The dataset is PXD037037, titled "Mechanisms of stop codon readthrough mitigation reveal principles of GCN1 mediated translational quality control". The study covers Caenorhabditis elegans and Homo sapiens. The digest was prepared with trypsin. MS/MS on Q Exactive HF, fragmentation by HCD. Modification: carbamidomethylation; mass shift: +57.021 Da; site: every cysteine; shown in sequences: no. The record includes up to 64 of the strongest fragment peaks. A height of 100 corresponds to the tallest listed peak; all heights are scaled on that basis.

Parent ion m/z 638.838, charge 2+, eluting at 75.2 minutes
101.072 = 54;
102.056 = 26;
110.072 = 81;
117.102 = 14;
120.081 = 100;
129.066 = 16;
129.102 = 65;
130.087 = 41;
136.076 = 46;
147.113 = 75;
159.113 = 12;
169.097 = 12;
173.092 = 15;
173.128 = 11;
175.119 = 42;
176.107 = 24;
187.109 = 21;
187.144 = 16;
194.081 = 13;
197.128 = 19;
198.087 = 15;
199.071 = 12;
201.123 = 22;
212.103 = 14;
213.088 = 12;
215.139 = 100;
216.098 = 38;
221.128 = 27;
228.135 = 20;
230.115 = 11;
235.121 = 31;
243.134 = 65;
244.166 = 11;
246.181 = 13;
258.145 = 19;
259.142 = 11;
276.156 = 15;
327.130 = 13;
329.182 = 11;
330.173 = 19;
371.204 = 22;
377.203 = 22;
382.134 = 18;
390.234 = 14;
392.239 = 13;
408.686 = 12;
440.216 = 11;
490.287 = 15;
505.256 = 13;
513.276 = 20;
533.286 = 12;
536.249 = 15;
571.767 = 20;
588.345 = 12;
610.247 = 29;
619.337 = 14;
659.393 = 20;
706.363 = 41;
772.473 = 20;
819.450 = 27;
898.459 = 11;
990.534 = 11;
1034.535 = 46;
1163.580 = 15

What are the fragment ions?
147.113,y(1)
276.156,y(2)
377.203,y(3)
490.287,y(4)
706.363,y(6)
819.450,y(7)
1034.535,y(9)
1163.580,y(10)
243.134,b(2)
129.102,y(1)-H2O
130.087,y(1)-NH3
258.145,y(2)-H2O
440.216,b(4)-H2O
215.139,a(2)
329.182,int SQI
101.072,imm Q
102.056,imm E

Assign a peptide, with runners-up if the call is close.
IESQISELTEK - high

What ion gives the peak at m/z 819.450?
Peak at m/z 819.450, assigned y(7): the last 7 residues (ISELTEK), charge 1+.

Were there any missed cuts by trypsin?
Zero.